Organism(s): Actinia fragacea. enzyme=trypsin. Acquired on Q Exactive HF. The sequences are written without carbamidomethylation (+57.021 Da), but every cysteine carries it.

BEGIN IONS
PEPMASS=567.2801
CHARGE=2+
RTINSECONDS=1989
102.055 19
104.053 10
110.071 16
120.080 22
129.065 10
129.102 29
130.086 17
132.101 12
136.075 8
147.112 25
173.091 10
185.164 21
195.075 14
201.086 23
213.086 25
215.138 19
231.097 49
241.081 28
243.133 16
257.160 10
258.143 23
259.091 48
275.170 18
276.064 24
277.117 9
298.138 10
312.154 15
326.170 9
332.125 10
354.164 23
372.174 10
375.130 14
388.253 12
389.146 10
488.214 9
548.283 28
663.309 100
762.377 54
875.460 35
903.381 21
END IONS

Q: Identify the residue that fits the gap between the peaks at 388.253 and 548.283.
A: Delta = 160.030; match: cysteine (C) with carbamidomethylation (residue mass 160.031).

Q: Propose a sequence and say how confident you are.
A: EELVDCLQK
Probability: 0.99

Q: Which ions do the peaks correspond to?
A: y5 = 663.309, y6 = 762.377, a2 = 231.097, b2 = 259.091, y7 = 875.460, y1-H2O = 129.102, b2-H2O = 241.081, y4 = 548.283, y1 = 147.112, DC internal = 276.064, b3-H2O = 354.164, y2-NH3 = 258.143, a1 = 102.055, EL-CO internal = 215.138, y2 = 275.170, y1-NH3 = 130.086, EL internal = 243.133, VDC internal = 375.130, y3 = 388.253, DCL internal = 389.146, y2-H2O = 257.160, b3 = 372.174, LVDC internal = 488.214

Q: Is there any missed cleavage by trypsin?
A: It has none.

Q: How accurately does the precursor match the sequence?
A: m/z (calc) = 567.2790; error = +2.0 ppm.

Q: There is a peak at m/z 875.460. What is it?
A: The peak at m/z 875.460 is assigned to y7, which represents the last 7 residues (LVDCLQK), charge 1+.